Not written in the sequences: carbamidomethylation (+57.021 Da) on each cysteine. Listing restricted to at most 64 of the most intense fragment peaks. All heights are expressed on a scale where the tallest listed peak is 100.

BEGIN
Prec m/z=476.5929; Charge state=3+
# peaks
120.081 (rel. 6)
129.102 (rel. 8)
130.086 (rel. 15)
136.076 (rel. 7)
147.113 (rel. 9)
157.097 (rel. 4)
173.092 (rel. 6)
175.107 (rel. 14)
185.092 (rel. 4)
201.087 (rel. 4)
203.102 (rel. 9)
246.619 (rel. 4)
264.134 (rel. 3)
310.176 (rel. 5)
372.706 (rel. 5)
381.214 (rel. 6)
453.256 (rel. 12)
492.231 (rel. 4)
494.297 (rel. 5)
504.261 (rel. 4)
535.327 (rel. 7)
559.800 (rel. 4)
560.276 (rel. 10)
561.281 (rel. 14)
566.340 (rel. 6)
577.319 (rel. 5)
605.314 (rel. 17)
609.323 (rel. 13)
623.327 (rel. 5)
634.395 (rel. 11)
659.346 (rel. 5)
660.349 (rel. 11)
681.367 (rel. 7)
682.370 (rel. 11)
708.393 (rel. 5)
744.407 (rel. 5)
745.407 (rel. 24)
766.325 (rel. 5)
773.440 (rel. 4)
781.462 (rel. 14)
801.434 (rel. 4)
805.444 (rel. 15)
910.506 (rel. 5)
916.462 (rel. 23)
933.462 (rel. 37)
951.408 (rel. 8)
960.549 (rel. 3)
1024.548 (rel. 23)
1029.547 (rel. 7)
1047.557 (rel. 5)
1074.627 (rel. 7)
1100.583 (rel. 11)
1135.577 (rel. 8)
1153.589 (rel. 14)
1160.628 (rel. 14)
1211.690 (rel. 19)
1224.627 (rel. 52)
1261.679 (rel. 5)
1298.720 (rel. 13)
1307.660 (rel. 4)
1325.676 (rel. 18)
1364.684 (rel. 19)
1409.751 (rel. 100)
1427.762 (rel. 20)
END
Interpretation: ESHRLPVEVAYK
Confidence: confident, 99%
Modified residues: none
Elemental formula: C64H102N18O19
Precursor error: +0.0 ppm
Intensity explained: 27%
Cleavages seen: 9 of 11
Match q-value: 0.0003
Organism: Mus musculus
Precursor neutral mass: 1426.757 Da
Stretches of unproven order: R4-L5, E8-V9
Matched peaks:
| m/z | ion |
|---|---|
| 1427.762 | precursor+ |
| 1211.690 | y10+ |
| 605.314 | b5-H2O+ |
| 805.444 | y7+ |
| 130.086 | y1-NH3+ |
| 609.323 | y5+ |
| 1298.720 | y11+ |
| 1100.583 | b10-H2O+ |
| 147.113 | y1+ |
| 129.102 | y1-H2O+ |
| 136.076 | immonium Y |
| 1029.547 | b9-H2O+ |
| 1074.627 | y9+ |
| 381.214 | y3+ |
| 708.393 | y6+ |
| 623.327 | b5+ |
| 1047.557 | b9+ |
| 310.176 | y2+ |
| 492.231 | b4-H2O+ |
| 559.800 | b10++ |
| 801.434 | b7-H2O+ |
| 246.619 | b4-H2O++ |

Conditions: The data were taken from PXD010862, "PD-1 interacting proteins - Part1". organism=Mus musculus. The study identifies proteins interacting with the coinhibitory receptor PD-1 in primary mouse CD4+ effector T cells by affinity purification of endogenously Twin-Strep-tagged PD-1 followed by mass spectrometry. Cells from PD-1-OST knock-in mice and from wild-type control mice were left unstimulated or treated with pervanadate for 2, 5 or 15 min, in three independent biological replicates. The digestion used trypsin. Run on Orbitrap Fusion Lumos. Fragments with a clear isotope pattern were recalculated as singly charged ions.